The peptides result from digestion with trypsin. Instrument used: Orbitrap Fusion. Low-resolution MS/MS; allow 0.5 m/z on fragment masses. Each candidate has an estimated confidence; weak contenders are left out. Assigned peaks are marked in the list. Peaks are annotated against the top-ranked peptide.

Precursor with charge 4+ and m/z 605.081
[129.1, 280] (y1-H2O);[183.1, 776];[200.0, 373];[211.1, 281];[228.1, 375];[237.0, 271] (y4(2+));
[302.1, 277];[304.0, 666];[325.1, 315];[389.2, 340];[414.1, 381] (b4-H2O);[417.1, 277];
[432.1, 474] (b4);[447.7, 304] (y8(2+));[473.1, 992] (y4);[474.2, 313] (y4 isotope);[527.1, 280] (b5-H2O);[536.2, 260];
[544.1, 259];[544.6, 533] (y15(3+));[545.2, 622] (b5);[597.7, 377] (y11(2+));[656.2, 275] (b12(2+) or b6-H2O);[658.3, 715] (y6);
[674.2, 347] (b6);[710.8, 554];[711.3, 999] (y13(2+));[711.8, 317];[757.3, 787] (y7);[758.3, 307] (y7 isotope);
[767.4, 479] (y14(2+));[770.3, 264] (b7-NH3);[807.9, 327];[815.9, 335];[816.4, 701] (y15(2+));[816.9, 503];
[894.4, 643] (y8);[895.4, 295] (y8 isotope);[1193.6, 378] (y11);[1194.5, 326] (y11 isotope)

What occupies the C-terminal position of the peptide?
Lysine, symbol K.

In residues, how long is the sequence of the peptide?
22 residues.

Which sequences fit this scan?
  TDTNIELPINLSVIHVGKPNDK [0.99]